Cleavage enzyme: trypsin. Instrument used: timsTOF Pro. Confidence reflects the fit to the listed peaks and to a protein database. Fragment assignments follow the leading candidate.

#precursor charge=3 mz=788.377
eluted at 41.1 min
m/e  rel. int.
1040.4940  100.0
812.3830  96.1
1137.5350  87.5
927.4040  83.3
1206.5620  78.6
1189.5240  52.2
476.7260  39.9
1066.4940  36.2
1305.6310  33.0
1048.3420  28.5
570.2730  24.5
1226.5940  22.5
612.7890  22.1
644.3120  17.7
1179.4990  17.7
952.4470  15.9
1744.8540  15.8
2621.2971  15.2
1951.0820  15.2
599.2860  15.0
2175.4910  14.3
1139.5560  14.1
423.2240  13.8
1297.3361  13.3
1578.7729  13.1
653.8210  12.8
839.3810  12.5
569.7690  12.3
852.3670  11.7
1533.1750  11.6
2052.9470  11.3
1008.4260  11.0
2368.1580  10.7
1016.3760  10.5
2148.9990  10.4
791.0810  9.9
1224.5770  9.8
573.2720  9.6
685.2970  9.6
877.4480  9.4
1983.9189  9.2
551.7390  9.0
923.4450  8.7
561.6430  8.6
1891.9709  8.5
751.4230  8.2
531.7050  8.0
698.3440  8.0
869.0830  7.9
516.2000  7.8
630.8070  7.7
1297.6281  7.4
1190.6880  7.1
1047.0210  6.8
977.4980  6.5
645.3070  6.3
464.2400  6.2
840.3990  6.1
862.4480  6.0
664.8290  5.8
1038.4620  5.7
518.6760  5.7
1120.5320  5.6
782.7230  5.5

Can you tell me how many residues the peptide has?
It contains 20 residues.

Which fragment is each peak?
- y3, 423.2240
- y6, 812.3830
- y7, 927.4040
- y8, 1040.4940
- y9, 1139.5560
- y10, 1226.5940
- y11, 1297.6281
- y18, 2148.9990
- b7, 839.3810
- b8, 952.4470
- b8++, 476.7260
- b9, 1066.4940
- b10, 1137.5350
- b11, 1224.5770
- b11++, 612.7890
- b11-H2O, 1206.5620
- b12-H2O, 1305.6310
- b12-NH3++, 653.8210

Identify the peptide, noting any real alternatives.
TITHEPC(+57.02)LNASVIDPEYFEK
How sure: confident, 99%

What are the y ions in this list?
y3, y6, y7, y8, y9, y10, y11 and y18.

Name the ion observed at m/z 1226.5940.
The peak at m/z 1226.5940 is y10: the last 10 residues (SVIDPEYFEK), charge 1+.

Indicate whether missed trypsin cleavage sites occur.
None were missed.

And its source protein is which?
Ferrous iron transport protein B (SAMN05444388_108139, A0A1M5RGG4), residues 171 to 190 (other genes whose proteins hold it: 1).